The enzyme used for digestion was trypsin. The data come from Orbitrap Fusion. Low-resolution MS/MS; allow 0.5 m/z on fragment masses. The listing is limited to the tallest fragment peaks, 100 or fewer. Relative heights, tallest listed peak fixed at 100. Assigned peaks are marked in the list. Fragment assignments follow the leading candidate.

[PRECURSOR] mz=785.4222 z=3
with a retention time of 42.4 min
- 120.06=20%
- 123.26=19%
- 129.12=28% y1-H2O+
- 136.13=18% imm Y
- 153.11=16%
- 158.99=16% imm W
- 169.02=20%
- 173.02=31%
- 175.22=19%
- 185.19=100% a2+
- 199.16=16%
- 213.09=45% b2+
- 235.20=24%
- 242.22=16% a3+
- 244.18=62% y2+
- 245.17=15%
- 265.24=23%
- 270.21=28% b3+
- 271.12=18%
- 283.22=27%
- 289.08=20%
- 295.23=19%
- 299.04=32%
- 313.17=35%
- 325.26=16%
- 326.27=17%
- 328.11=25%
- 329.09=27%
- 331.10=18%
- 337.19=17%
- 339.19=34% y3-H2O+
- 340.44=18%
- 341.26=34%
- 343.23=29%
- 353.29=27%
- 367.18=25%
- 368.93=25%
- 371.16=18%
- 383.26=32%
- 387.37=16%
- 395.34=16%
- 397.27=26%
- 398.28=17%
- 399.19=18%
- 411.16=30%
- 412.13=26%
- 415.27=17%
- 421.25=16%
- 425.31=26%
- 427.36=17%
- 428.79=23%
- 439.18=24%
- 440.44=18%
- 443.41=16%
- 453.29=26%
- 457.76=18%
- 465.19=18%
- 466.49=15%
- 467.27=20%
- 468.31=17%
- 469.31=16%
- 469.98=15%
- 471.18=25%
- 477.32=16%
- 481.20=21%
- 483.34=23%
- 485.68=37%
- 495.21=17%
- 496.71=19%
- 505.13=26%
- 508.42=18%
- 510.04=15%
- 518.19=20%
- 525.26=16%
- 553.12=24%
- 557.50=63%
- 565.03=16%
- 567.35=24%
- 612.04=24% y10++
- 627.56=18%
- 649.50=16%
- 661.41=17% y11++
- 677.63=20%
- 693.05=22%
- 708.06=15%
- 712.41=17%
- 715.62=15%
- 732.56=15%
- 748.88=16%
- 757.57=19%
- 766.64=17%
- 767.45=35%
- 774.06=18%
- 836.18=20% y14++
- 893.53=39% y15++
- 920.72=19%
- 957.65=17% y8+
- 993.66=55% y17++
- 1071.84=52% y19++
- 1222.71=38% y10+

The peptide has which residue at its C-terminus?
It is lysine (K).

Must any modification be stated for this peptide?
No reportable modification.

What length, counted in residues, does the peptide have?
21 residues long.

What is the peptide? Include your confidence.
IVGVSIDSVYVHQAWQNTLPK
Estimated probability: 99%

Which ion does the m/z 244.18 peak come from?
The annotation at m/z 244.18 is y2+, which stands for the last 2 residues (PK), charge 1+.

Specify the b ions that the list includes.
b2 and b3.